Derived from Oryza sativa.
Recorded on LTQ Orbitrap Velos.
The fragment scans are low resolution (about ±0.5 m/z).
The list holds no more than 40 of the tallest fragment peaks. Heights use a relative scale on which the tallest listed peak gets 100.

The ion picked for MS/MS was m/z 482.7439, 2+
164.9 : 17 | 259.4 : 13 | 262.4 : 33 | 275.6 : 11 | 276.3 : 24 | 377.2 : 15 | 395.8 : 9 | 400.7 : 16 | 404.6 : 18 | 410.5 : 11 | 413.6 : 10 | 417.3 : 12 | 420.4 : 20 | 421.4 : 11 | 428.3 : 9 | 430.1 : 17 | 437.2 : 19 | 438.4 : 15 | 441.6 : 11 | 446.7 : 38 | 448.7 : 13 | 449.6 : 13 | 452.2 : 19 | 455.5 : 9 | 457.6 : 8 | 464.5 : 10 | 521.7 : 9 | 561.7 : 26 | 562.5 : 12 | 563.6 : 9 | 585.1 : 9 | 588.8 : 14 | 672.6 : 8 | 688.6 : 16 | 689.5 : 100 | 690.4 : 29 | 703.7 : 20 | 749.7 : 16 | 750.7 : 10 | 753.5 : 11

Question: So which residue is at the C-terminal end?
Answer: Lysine, i.e. K.

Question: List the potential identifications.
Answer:
  M(ox)QQLATEK (confidence 98%)

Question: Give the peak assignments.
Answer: 689.5: y6 | 690.4: y6 isotope | 276.3: b2 or y2 | 377.2: y3 | 259.4: b2-NH3 or y2-NH3 | 672.6: y6-NH3 or b6-NH3

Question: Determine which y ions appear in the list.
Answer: y3 and y6.

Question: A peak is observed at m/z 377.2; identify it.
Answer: The peak at m/z 377.2 comes from y3, that is, the last 3 residues (TEK), charge 1+.